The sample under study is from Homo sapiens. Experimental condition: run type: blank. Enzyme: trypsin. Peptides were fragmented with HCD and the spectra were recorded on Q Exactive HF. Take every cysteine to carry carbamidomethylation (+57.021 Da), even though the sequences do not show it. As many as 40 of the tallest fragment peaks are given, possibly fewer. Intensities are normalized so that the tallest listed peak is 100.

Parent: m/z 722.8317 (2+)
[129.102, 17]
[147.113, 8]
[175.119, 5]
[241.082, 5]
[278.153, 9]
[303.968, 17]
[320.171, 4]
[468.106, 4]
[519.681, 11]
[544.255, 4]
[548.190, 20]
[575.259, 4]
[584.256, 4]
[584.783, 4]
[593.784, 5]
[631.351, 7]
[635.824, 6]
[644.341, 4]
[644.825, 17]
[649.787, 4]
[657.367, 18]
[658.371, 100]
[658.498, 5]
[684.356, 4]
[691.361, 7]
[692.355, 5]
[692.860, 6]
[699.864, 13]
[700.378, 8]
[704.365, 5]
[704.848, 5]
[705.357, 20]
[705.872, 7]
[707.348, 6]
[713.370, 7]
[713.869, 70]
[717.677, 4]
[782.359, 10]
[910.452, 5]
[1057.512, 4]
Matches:
  EEEFKTHHEMK, fairly confident
Elemental formula: C62H93N17O21S
Calculated mass: 1443.6453 Da
Mass error: +2.5 ppm
Bond coverage: 7 of 10
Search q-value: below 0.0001
From protein: Bcl-2-associated transcription factor 1 (BCLAF1, Q9NYF8)
Precursor neutral mass: 1443.649 Da
Order not fixed by the main ion series: T6-H7, H8-E9
Ion assignments:
- 129.10: y1-H2O
- 782.36: y6
- 278.15: y2
- 147.11: y1
- 241.08: b2-H2O
- 593.78: y9 2+
- 910.45: y7
- 544.26: y4
- 575.26: b9-H2O 2+
- 584.78: y9-H2O 2+
- 1057.51: y8
- 584.26: b9 2+